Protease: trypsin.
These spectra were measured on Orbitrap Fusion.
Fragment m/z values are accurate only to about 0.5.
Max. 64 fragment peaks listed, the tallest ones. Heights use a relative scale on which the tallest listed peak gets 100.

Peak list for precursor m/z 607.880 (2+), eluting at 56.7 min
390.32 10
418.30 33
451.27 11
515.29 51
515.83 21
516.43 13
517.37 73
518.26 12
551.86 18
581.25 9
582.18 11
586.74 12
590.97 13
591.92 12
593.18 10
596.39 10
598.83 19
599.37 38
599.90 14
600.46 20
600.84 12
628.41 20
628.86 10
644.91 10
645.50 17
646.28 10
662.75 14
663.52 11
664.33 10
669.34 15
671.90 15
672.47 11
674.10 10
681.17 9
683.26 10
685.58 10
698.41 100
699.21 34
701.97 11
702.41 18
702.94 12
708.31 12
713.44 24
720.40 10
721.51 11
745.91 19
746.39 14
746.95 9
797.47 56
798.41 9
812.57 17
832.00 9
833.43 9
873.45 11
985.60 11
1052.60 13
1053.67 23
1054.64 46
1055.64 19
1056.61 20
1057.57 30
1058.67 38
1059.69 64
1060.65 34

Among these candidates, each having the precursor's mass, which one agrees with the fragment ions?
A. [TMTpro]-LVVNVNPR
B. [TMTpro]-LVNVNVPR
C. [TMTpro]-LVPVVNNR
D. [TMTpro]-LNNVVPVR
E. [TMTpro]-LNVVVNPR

C, which is [TMTpro]-LVPVVNNR. In terms of matched b and y ions, the counts are 5 for A, 4 for B, 7 for C, 5 for D and 3 for E.

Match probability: 98%
Peak annotations: y_6 698.41, b_2 517.37, y_7 797.47, b_1 418.30, b_4 713.44, prec-H2O++ 598.83, b_5 812.57, b_2 isotope 518.26, b_3-H2O 596.39, a_1 390.32, y_7 isotope 798.41